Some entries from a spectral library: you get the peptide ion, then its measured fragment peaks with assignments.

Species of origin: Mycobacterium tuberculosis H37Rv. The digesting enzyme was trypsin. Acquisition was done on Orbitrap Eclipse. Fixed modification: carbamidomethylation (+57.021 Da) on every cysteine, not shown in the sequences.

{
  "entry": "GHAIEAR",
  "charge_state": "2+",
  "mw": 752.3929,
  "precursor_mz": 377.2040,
  "mz_array": [559.321, 195.088, 246.157, 110.071, 175.119, 181.661, 167.093, 122.072, 178.062, 266.124, 411.212, 131.081, 282.934, 209.102, 265.906, 684.353, 359.689, 264.948, 158.093, 258.537, 329.471, 737.887, 150.067, 157.134, 129.103, 115.087, 118.317],
  "intensity_array": [100, 96, 86, 80, 66, 64, 63, 52, 49, 43, 42, 41, 41, 34, 34, 33, 32, 27, 25, 25, 25, 24, 22, 22, 20, 14, 13],
  "label": ["y5", "b2", "y2", "imm. H", "y1", "", "a2", "", "", "b3", "", "", "", "internal-HA", "", "", "", "", "y1-17", "", "", "", "", "", "", "", ""]
}
Confidence: 90%